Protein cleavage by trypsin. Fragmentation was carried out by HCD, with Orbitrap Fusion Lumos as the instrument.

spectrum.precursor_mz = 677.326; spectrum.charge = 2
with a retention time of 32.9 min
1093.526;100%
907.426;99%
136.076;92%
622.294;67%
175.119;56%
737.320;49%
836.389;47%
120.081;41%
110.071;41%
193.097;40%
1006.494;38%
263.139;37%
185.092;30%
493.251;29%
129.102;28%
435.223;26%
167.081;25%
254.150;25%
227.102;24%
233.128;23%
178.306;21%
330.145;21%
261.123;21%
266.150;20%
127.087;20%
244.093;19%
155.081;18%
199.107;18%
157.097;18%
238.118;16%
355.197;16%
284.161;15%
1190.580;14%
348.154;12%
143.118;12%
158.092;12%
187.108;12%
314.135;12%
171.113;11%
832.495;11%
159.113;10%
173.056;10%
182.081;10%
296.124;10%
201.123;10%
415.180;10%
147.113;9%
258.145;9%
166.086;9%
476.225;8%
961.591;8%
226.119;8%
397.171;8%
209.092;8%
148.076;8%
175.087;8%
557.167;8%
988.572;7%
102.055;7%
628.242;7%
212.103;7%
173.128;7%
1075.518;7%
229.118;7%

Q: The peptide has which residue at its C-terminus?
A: Arginine (R).

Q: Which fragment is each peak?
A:
y(1) +R 175.119
y(4) +FGN 493.251
y(5) +E 622.294
y(6) +D 737.320
y(7) +V 836.389
y(8) +A 907.426
y(9) +V 1006.494
y(10) +S 1093.526
y(11) +P 1190.580
b(2) +YP 261.123
b(3) +S 348.154
y(1)-NH3 158.092
y(4)-NH3 476.225
y(10)-H2O 1075.518
b(3)-H2O 330.145
a(2) 233.128
int VA-CO 143.118
int PS-CO 157.097
int SV-CO 159.113
int PS-H2O 167.081
int VA 171.113
int PS 185.092
int SV 187.108
int SVA 258.145
int PSV-H2O 266.150
int PSV 284.161
int PSVA 355.197
int AVDE 415.180
imm. E 102.055
imm. F 120.081
imm. Y 136.076

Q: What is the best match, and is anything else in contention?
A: {"YPSVAVDEFGNR": 0.99}

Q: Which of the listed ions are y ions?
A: y1, y4, y5, y6, y7, y8, y9, y10 and y11.

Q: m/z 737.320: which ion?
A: Identity of m/z 737.320: y(6) - the last 6 residues (DEFGNR), charge 1+.

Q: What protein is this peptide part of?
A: Dipeptidyl peptidase 1 (O3P69_007585, A0AAW0UW75), residues 37 to 48.